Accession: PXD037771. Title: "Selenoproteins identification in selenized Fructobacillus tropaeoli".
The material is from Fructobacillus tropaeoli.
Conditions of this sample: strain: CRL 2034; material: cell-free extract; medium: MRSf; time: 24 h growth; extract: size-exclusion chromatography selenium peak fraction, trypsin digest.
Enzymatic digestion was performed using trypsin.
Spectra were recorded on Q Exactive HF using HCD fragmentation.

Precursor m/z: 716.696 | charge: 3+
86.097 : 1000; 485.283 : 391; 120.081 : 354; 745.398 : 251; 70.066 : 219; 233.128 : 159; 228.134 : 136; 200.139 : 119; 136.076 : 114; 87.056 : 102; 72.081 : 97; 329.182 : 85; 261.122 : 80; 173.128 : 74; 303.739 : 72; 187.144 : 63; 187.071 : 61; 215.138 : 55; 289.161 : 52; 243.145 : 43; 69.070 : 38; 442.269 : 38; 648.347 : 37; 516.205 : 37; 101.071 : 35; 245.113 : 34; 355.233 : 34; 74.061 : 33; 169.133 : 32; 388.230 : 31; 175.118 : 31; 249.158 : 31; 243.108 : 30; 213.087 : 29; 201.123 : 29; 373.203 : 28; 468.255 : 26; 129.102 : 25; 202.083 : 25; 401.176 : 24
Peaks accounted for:
175.118 → y1
289.161 → y3
388.230 → y4
485.283 → y5
243.145 → y5^2
648.347 → y6
745.398 → y7
373.203 → y7^2
187.071 → b2
516.205 → b5
468.255 → y5-17
187.144 → int. LT-28
200.139 → int. IN-28
202.083 → int. SN
213.087 → int. DP
215.138 → int. LT
228.134 → int. IN
233.128 → int. PY-28
243.108 → int. NQ
261.122 → int. PY
329.182 → int. TIN
401.176 → int. SNQA
70.066 → imm. P
72.081 → imm. V
74.061 → imm. T
86.097 → imm. L/I
87.056 → imm. N
101.071 → imm. Q
120.081 → imm. F
136.076 → imm. Y
Matches:
1. ADSNQALTINIFDPYPVGGR	probable
Chemical formula: C95H146N26O31
Calculated monoisotopic mass: 2147.0647 Da
Precursor neutral mass: 2147.066 Da
Stretches of unproven order: A1-D2, S3-Q5, A6-D13